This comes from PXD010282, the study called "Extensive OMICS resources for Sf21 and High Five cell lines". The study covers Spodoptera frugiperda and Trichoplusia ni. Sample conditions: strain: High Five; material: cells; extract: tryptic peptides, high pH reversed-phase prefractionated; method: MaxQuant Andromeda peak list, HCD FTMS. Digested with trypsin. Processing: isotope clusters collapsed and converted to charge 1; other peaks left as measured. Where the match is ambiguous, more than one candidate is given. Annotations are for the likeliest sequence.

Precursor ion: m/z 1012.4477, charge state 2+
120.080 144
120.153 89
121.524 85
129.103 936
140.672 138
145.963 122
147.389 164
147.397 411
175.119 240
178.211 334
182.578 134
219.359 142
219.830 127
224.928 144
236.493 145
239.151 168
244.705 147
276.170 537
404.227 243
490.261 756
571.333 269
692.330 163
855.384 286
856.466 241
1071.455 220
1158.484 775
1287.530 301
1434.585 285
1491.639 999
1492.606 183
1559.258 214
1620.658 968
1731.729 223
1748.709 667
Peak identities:
* 175.119 = y1 +R
* 490.261 = y4 +SLD
* 692.330 = y6 +SD
* 855.384 = y7 +Y
* 1071.455 = y9 +SE
* 1158.484 = y10 +S
* 1287.530 = y11 +E
* 1434.585 = y12 +F
* 1491.639 = y13 +G
* 1620.658 = y14 +E
* 1748.709 = y15 +Q
* 276.170 = b2 +FK
* 404.227 = b3 +Q
* 120.080 = imm F
Top hit: FKQEGFESSEYSDSLDR
Probability correct: 0.99
Other candidates: n/a
Modifications: none
Calculated mass: 2022.8807 Da
Mass error: +0.1 ppm
Backbone bonds with an ion: 11 of 16
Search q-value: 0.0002
Measured neutral mass: 2022.881 Da